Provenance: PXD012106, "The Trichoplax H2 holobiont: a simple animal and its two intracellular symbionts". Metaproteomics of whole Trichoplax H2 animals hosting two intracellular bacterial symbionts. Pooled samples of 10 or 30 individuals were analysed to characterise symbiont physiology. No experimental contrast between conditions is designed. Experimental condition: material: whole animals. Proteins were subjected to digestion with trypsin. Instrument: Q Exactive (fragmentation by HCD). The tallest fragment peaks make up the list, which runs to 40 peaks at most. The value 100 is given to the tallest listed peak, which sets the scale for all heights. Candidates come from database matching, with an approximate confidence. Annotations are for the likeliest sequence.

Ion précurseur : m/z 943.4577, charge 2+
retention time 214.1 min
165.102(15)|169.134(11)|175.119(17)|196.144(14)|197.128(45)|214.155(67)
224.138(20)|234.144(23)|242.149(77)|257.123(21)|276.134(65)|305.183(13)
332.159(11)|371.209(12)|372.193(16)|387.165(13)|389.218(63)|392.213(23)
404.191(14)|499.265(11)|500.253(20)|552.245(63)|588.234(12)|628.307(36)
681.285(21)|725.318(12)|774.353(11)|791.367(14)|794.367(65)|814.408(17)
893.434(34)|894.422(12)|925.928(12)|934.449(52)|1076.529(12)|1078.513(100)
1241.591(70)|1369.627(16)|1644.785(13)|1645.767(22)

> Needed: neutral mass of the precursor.
Evaluating 2 × (m/z − 1.00728) gives 1884.901 Da.

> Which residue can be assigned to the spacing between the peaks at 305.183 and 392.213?
With a residue mass of 87.032, serine (S) matches the gap of 87.030.

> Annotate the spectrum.
234.144: y2 +SK
305.183: y3 +A
392.213: y4 +S
552.245: y5 +C(cam)
681.285: y6 +E
794.367: y7 +L
893.434: y8 +V
1078.513: y10 +GQ
1241.591: y11 +Y
1369.627: y12 +Q
1644.785: y14 +FQ
242.149: b2 +QL
389.218: b3 +F
224.138: b2-H2O
371.209: b3-H2O
372.193: b3-NH3
499.265: b4-H2O
500.253: b4-NH3
628.307: b5-NH3
791.367: b6-NH3
214.155: a2
934.449: precursor-H2O++
257.123: internal QQ
276.134: internal FQ
404.191: internal FQQ

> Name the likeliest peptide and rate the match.
1) QLFQQYGQVLEC(cam)SASK, 99%

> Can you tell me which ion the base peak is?
For m/z 1078.513, the assignment is y10: the last 10 residues (GQVLECSASK), charge 1+.